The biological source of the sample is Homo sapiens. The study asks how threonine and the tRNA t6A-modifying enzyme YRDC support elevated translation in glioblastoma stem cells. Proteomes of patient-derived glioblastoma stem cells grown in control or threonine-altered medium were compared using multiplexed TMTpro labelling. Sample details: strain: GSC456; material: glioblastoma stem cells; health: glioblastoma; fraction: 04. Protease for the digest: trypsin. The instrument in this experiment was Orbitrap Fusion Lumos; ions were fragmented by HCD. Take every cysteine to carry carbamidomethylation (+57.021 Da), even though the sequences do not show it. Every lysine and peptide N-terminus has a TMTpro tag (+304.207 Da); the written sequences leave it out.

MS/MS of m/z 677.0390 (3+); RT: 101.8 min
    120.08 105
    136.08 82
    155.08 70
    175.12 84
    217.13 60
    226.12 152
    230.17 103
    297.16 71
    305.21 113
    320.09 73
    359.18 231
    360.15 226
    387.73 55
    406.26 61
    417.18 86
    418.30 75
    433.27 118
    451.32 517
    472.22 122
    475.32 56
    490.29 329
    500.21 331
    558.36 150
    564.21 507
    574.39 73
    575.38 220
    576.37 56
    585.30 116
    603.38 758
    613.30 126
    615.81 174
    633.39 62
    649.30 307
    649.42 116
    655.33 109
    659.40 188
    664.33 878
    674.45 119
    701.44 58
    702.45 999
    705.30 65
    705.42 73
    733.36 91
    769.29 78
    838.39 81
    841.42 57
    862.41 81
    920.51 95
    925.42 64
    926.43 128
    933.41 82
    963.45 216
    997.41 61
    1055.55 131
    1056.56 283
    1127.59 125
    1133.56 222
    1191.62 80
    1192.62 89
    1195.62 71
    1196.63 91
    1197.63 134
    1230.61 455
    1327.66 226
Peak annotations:
ion	m/z
PG internal	155.08
y1	175.12
whole tag	305.21
y2-H2O	359.18
b1	433.27
b2	490.29
a3	575.38
b3	603.38
y10++	615.81
y11-H2O++	655.33
y11++	664.33
a4	674.45
b4	702.45
y5	733.36
y6	862.41
y7	963.45
y9	1133.56
y10	1230.61
y11	1327.66
ID: QGIVPPGLTENELW[+15.9949]R
How sure: 0.70
Could also be: none of these (0.30)